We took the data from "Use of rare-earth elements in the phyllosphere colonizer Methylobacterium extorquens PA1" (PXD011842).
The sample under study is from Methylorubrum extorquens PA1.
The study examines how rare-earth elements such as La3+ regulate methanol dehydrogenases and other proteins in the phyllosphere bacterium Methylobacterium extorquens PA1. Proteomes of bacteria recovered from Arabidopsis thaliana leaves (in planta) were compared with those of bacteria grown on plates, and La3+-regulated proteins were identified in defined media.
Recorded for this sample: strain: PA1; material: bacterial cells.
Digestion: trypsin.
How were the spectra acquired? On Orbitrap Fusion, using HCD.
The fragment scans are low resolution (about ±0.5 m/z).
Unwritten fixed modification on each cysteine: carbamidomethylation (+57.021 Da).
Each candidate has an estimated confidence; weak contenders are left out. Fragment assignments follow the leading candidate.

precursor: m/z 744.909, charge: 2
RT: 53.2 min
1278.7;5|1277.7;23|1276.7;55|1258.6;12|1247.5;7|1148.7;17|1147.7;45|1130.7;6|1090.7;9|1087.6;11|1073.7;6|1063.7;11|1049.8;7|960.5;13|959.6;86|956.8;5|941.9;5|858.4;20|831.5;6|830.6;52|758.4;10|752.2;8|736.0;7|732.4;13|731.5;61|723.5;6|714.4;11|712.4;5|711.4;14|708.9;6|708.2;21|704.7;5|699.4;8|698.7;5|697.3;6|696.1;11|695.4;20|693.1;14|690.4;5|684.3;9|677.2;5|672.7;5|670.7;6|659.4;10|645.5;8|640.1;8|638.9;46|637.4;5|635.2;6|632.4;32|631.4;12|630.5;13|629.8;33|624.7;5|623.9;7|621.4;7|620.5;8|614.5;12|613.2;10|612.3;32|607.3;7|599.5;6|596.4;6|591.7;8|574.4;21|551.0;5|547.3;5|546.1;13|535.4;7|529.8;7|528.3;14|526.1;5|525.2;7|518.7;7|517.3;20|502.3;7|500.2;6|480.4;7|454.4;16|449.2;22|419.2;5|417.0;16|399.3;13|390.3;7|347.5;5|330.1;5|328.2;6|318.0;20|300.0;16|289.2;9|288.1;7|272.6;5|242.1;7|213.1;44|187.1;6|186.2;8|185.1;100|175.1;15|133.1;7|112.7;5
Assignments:
| m/z | ion |
|---|---|
| 175.1 | y1 +R |
| 517.3 | y4 +TIK |
| 632.4 | y5 +D |
| 731.5 | y6 +V |
| 830.6 | y7 +V |
| 959.6 | y8 +E |
| 480.4 | y8^2+ |
| 1090.7 | y9 +M |
| 546.1 | y9^2+ |
| 1147.7 | y10 +G |
| 574.4 | y10^2+ |
| 1276.7 | y11 +E |
| 638.9 | y11^2+ |
| 695.4 | y12^2+ +I |
| 213.1 | b2 +VI |
| 659.4 | b6 |
| 758.4 | b7 +V |
| 714.4 | y6-NH3 |
| 1130.7 | y10-NH3 |
| 1258.6 | y11-H2O |
| 185.1 | a2 |
| 502.3 | a5 |
| 399.3 | b4 or y3-NH3 |
| 736.0 | p-H2O^2+ |
| 732.4 | y6 13C |
| 831.5 | y7 13C |
| 960.5 | y8 13C |
| 1148.7 | y10 13C |
| 1277.7 | y11 13C |
Top hit: VIEGMEVVDTIKR
How sure: almost certain, 99%
Mods: none
Monoisotopic mass: 1487.8018 Da
Explained intensity: 54%
Bond coverage: 10 of 12
Protein: Peptidyl-prolyl cis-trans isomerase (ppiB, A0A1S1P3R2)
Protein positions: 123-135
Precursor neutral mass: 1487.803 Da
Order not shown by the fragments: T10-K12